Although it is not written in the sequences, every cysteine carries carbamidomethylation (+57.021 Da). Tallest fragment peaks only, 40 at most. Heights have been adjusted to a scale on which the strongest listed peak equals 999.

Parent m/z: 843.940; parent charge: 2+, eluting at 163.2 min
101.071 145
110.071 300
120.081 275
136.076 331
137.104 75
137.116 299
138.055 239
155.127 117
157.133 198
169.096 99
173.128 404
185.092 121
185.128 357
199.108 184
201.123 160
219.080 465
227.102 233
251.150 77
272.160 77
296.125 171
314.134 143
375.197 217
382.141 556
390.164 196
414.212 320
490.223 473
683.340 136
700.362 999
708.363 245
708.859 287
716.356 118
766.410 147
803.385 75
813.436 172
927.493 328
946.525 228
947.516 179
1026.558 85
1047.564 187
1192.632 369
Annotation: 375.197 (y4), 490.223 (y5), 700.362 (y7), 813.436 (y8), 927.493 (y9), 1026.558 (y10), 708.363 (y13²⁺), 185.128 (b2), 272.160 (b3), 683.340 (y7-NH3), 157.133 (a2), 296.125 (int. SPE-H2O), 314.134 (int. SPE), 390.164 (int. PEY), 716.356 (int. PEYVNL), 136.076 (immonium Y), 708.859 (y13²⁺ 13C)
Sequence: LASPEYVNLPIN(+0.98)GNGK
Confidence: 98%
Elemental formula: C75H119N19O25; Matched intensity: 46%; From protein: Glutathione S-transferase P (GSTP1, P09211); Position in protein: 194-209; Protein's organism: Homo sapiens; Precursor neutral mass: 1685.865 Da

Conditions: Taxon: Homo sapiens. Sample conditions: material: formalin-fixed paraffin-embedded tumor tissue; clinical group: diffuse large B-cell lymphoma; mixed: patient tumor and super-SILAC cell line standard; extract: tryptic peptides, strong anion exchange fractionation. Fragmented by HCD.